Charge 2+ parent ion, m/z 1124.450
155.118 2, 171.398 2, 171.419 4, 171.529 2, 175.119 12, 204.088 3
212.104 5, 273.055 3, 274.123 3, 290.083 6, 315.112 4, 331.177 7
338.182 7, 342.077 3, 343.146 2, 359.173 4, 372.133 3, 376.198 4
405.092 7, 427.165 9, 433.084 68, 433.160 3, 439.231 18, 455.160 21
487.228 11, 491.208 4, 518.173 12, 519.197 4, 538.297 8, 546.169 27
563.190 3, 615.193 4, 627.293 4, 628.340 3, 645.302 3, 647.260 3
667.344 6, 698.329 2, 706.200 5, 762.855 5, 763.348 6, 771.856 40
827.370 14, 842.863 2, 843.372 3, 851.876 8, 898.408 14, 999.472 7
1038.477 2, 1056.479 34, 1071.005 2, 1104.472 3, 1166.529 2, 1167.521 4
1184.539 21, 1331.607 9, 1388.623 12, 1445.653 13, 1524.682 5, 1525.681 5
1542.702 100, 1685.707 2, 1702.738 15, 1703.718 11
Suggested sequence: no peptide assigned
Neutral mass: 2246.885 Da

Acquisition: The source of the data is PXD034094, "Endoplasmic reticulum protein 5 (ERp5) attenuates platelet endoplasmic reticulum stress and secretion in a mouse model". Taxonomy: Mus musculus. Conditions of this sample: genotype: wild type; material: platelet releasate; treatment: thrombin 0.5 U/ml; time: 5 min; sex: male. Digestion: trypsin. Instrument: Q Exactive HF (fragmentation by HCD).